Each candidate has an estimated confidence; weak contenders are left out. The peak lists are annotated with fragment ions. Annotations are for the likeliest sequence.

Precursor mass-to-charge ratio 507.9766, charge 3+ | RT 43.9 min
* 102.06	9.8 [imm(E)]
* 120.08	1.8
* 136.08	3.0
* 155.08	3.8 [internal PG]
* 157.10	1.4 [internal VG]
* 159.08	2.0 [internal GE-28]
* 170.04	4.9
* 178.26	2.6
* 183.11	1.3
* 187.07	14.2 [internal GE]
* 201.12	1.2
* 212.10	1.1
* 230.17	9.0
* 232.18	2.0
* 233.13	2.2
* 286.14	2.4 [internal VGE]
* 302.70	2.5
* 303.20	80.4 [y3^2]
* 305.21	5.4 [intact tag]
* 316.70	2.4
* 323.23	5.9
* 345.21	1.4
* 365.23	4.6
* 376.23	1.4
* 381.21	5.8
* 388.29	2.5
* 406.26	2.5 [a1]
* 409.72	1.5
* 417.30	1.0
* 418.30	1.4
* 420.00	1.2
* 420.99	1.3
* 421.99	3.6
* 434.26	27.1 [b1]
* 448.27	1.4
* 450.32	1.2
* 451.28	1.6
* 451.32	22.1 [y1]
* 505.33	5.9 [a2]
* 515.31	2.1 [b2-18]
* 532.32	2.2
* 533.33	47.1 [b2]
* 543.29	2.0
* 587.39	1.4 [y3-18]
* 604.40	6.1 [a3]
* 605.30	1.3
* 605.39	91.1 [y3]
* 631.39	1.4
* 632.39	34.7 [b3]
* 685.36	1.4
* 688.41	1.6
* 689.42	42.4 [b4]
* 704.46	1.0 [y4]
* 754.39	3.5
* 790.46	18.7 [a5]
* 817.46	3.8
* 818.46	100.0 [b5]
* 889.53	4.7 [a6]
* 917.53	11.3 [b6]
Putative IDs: {"[TMTpro]-EVVGEVPGK[TMTpro]": 0.99}
Modifications: a TMTpro tag on the N-terminus and a TMTpro tag on K9; Chemical formula: C56[13C]14H118N12[15N]4O20; Precursor error: +1.3 ppm; Share of listed intensity explained: 86%; Cleavages seen: 7 of 8; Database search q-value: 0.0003; Protein: Myomesin-1 (Myom1, Q62234); Protein positions: 956-964; Organism: Mus musculus

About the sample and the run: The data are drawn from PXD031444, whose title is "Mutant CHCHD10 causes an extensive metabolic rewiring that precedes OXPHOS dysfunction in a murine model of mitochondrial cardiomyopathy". Material from Mus musculus was analysed. Recorded for this sample: material: heart. Digestion protease: trypsin. The fragmentation method was HCD, and the measurements were made on Orbitrap Fusion Lumos.